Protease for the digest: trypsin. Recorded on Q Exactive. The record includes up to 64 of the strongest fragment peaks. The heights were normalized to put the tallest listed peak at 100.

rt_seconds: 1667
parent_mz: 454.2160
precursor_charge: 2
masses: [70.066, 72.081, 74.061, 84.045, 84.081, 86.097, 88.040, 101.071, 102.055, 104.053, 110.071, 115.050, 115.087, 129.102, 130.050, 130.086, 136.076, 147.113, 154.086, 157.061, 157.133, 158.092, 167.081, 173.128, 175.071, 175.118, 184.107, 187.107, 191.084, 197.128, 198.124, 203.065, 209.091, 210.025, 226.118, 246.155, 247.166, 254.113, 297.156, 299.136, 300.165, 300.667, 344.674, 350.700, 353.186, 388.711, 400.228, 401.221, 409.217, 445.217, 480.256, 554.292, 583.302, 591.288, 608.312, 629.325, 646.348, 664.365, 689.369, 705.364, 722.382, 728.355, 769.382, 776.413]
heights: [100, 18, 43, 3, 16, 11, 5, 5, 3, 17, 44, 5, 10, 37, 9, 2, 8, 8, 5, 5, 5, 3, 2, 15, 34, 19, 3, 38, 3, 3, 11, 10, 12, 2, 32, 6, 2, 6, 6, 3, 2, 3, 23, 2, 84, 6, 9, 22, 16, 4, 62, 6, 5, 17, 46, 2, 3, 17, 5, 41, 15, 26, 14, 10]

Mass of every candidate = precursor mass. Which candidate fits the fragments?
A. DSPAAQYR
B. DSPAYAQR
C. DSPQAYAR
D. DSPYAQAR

C, that is, DSPQAYAR. Ion types: b and y; matched: 5 for A, 5 for B, 8 for C and 6 for D.

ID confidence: very high
Fragment annotation:
P immonium: 70.066
Q-17 immonium: 84.045
a1: 88.040
Q immonium: 101.071
Y immonium: 136.076
y1-17: 158.092
a2: 175.071
y1: 175.118
int PQ-28: 198.124
b2: 203.065
int PQ: 226.118
y2: 246.155
int PQA: 297.156
y6-17^2+: 344.674
y6^2+: 353.186
y3: 409.217
y4: 480.256
y5-17: 591.288
y5: 608.312
y6: 705.364